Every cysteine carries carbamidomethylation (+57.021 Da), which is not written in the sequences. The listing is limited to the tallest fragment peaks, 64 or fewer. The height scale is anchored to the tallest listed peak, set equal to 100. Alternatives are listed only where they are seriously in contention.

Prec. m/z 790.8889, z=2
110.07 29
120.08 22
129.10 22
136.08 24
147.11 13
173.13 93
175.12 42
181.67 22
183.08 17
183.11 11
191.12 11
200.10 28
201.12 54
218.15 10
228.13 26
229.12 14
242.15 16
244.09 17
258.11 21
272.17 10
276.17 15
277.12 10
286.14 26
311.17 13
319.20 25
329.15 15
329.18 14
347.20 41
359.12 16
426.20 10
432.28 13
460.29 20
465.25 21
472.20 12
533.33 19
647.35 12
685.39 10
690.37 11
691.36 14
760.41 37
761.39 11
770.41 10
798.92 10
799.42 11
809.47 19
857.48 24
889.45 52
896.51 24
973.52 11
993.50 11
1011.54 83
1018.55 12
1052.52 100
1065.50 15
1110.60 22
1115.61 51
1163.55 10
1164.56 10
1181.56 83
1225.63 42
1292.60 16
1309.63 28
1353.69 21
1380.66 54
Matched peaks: {"175.12": "y(1) +R", "276.17": "y(2) +T", "347.20": "y(3) +A", "460.29": "y(4) +I", "760.41": "y(6) +NW", "889.45": "y(7) +E", "1052.52": "y(8) +Y", "1181.56": "y(9) +E", "1309.63": "y(10) +Q", "1380.66": "y(11) +A", "201.12": "b(2) +TV", "1163.55": "y(9)-H2O", "1292.60": "y(10)-NH3", "183.11": "b(2)-H2O", "173.13": "a(2)", "200.10": "internal AQ", "244.09": "internal EN", "258.11": "internal QE", "329.15": "internal AQE", "136.08": "immonium Y", "1164.56": "y(9)-H2O+i"}
Potential peptides: {"TVAQEYENWIATR": "almost certain"}
Modifications: none; Formula: C70H105N19O23; Monoisotopic mass: 1579.7631 Da; Precursor mass error: +0.1 ppm; Matched intensity: 49%; Cleavages seen: 10 of 12; Protein's organism: Mycobacterium tuberculosis

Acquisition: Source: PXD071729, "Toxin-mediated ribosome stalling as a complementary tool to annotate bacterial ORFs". Source species: Mycobacterium tuberculosis H37Rv. Protease: trypsin. The instrument used was Orbitrap Eclipse.